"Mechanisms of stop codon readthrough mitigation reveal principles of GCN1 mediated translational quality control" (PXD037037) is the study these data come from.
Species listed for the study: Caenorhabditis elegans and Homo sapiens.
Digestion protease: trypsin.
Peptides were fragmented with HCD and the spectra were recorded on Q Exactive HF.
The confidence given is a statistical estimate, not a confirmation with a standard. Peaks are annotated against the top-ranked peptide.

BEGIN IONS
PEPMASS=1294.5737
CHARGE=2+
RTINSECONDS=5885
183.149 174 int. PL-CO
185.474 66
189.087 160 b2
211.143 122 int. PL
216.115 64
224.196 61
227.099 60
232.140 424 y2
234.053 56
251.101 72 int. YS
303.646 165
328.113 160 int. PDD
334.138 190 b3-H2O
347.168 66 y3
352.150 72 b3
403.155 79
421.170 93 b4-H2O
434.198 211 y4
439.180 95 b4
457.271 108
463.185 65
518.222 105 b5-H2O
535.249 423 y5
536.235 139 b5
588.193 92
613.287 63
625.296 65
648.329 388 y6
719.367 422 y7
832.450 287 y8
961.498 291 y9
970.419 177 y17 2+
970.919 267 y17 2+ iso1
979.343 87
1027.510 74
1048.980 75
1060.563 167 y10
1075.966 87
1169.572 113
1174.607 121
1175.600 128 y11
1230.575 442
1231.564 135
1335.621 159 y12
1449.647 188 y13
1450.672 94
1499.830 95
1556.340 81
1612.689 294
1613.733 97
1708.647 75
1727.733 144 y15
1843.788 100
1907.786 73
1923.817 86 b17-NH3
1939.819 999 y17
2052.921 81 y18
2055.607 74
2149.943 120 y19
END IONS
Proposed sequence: STYSPLPDDYNC[Carbamidomethyl]N[Deamidated]VELALTSDGR, probability 95%
Modifications: carbamidomethylation on C12 and deamidation on N13
Chemical formula: C109H166N28O43S
Monoisotopic mass: 2587.1384 Da
Share of listed intensity explained: 68%
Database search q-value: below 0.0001
From protein: Large ribosomal subunit protein mL42 (MRPL42, Q9Y6G3)